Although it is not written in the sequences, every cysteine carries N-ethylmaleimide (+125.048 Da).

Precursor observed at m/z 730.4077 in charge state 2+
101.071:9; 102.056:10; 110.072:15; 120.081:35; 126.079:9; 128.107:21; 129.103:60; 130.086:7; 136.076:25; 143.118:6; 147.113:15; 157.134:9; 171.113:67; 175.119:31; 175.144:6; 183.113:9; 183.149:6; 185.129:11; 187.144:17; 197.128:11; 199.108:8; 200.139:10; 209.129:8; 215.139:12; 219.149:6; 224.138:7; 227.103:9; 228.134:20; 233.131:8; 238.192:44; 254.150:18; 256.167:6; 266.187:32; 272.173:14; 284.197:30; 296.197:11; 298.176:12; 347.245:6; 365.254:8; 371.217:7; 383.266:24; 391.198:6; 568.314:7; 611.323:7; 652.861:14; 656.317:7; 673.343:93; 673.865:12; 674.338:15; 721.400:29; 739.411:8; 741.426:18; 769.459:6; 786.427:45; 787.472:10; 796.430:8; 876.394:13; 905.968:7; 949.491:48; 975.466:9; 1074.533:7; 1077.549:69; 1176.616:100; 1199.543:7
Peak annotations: 175.119 (y(1)), 673.343 (y(5)), 786.427 (y(6)), 949.491 (y(7)), 1077.549 (y(8)), 1176.616 (y(9)), 652.861 (y(10)^2), 284.197 (b(2)), 383.266 (b(3)), 787.472 (b(6)), 656.317 (y(5)-NH3), 266.187 (b(2)-H2O), 365.254 (b(3)-H2O), 769.459 (b(6)-H2O), 128.107 (a(1)), 721.400 (precursor-H2O^2), 200.139 (internal VQ-CO), 228.134 (internal VQ), 298.176 (internal LPS), 391.198 (internal VQY), 101.071 (imm Q), 136.076 (imm Y)
Rank 1: (ac)-IKVQYLPSWQR (medium)

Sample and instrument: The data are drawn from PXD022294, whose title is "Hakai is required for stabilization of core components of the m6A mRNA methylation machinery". Organism(s): Drosophila melanogaster. Experimental condition: strain: S2R+; material: cells; genotype: control knockdown (lacZ dsRNA). The protease used was trypsin. Acquisition details: instrument Q Exactive Plus, fragmentation HCD.